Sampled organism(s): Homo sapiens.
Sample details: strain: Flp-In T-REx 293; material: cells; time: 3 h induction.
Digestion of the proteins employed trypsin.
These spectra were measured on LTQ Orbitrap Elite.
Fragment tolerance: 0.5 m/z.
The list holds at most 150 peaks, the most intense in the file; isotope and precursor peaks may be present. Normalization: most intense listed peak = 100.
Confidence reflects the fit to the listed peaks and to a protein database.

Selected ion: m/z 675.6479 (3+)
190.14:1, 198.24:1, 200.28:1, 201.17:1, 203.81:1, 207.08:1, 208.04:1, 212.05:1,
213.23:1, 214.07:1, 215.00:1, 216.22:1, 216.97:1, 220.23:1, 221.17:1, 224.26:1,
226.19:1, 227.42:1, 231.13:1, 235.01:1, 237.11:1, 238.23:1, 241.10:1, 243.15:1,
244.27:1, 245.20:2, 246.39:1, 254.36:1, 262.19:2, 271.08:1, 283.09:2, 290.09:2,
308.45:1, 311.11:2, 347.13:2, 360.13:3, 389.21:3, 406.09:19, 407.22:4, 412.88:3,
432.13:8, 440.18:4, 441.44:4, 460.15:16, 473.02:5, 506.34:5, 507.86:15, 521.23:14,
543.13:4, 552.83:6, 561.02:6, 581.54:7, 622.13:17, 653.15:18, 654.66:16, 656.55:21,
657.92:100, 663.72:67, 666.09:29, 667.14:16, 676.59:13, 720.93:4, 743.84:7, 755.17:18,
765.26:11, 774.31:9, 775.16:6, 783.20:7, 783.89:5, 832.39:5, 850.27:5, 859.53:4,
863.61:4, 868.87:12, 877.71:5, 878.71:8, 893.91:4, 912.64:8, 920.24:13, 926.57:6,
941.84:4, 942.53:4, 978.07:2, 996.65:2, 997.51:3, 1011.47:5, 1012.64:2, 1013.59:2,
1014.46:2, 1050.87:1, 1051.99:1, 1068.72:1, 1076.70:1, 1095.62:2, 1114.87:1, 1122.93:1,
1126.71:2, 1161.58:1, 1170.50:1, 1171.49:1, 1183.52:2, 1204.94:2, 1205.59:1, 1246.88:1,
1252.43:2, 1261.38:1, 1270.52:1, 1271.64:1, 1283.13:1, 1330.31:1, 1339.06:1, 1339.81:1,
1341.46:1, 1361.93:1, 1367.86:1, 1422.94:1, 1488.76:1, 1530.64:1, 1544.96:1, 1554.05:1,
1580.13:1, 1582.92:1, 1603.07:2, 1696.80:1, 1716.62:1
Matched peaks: 406.09: y3 +PQR[+6.0201]; 521.23: y4 +D; 755.17: y6 +SF; 507.86: y9++ +DGS; 783.20: y14++; 868.87: y16++ +GI; 941.84: y17++ +F; 290.09: b3 +AAF; 347.13: b4 +G; 460.15: b5 +I; 1011.47: b10; 506.34: b10++; 389.21: y3-NH3; 774.31: y14-H2O++; 1252.43: b13-H2O; 743.84: b15-H2O++; 432.13: a5; 407.22: y3 iso1; 1012.64: b10 iso1
ID: AAFGISDSYVDGSSFDPQR[+6.0201]
Certainty: almost certain, 99%
Not ruled out: -
Mods: a heavy SILAC label on R19
Formula: C82[13C]6H127N23O32
Monoisotopic mass: 2023.9219 Da
Precursor error: -0.0 ppm
Intensity explained: 24%
Bonds covered: 8 of 18
Taxon: Homo sapiens
Neutral mass: 2023.922 Da
Residues the ladder does not order: S6-V10, D11-S13, S14-F15, P17-R19